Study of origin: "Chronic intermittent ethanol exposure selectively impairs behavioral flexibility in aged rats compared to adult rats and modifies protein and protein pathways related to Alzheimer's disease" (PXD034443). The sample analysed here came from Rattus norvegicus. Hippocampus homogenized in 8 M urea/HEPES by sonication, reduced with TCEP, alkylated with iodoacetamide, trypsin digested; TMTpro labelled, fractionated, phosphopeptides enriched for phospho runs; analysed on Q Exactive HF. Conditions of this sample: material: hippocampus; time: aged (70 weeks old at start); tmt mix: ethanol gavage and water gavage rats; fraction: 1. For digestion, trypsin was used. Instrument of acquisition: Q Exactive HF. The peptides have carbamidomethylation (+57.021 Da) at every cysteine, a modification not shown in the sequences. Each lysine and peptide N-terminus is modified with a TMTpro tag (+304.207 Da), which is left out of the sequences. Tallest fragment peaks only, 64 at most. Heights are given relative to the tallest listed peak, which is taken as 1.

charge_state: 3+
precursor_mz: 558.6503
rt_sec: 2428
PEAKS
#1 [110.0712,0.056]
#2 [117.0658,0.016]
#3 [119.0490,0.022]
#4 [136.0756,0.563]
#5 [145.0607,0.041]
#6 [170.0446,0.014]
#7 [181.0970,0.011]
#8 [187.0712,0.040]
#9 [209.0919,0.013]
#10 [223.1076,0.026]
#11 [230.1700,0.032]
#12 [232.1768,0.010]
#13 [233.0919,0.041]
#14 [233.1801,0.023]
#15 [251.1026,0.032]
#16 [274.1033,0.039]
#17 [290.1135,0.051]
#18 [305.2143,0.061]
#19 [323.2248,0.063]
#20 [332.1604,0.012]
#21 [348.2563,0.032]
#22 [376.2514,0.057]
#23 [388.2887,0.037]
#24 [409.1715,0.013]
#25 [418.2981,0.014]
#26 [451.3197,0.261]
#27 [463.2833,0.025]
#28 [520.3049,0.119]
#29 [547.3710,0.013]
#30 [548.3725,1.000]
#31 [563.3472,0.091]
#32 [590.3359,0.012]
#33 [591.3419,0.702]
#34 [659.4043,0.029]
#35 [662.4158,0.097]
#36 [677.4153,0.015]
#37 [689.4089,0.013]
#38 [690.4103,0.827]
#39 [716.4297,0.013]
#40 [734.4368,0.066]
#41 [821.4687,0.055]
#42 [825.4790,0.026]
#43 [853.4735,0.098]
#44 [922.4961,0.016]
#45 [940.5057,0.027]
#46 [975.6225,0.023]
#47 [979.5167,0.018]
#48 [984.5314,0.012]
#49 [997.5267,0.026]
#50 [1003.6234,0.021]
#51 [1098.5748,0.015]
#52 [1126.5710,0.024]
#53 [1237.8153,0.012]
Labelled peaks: 548.3725 y2 | 690.4103 b5 | 591.3419 b4 | 136.0756 imm Y | 451.3197 y1 | 520.3049 b3 | 853.4735 b6 | 662.4158 a5 | 563.3472 a4 | 734.4368 y4 | 305.2143 tag ion | 376.2514 b1 | 821.4687 y5 | 233.0919 int YS-H2O | 145.0607 int SG | 187.0712 int GE | 274.1033 int SGE | 348.2563 a1 | 251.1026 int YS | 659.4043 y3-H2O | 940.5057 b7 | 997.5267 b8 | 825.4790 a6 | 223.1076 int YS-CO | 463.2833 b2 | 1126.5710 b9 | 979.5167 b8-H2O | 922.4961 b7-H2O | 117.0658 int SG-CO | 677.4153 y3 | 1098.5748 a9 | 716.4297 y4-H2O | 984.5314 y6
Candidates, best first:
- ASGAVYSGEPK (near certain, 99%)
Modifications: only the fixed ones | Calculated mass: 1672.9281 Da | Cleavages seen: 10 of 10 | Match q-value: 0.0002 | Organism: Rattus norvegicus